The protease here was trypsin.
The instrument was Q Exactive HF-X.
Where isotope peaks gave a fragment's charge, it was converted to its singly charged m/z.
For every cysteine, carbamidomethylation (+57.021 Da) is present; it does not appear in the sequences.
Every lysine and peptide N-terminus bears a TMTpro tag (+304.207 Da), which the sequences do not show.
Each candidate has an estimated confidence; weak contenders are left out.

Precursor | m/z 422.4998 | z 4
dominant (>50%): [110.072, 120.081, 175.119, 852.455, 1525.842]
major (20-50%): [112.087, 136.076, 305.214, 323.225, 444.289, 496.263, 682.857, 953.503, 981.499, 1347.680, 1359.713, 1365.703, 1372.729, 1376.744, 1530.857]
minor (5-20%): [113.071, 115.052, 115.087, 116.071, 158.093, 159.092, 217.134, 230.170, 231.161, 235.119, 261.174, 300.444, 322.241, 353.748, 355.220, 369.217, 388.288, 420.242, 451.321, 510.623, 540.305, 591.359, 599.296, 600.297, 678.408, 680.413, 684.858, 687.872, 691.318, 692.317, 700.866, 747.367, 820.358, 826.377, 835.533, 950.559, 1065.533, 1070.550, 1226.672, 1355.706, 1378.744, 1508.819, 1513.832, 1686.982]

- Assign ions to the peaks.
  112.087 immonium R-NH3, 120.081 immonium F, 158.093 y1-NH3, 175.119 y1, 231.161 b1++, 305.214 whole tag, 353.748 y3++, 369.217 b3++, 540.305 y6++, 591.359 b2-NH3, 835.533 y4, 852.455 b4, 950.559 y5, 953.503 a5, 981.499 b5, 1226.672 y7, 1686.982 parent

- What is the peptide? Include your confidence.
  RFEDEVKR (0.99)

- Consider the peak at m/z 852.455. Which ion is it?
  The m/z 852.455 peak is b4, meaning the first 4 residues (RFED), charge 1+.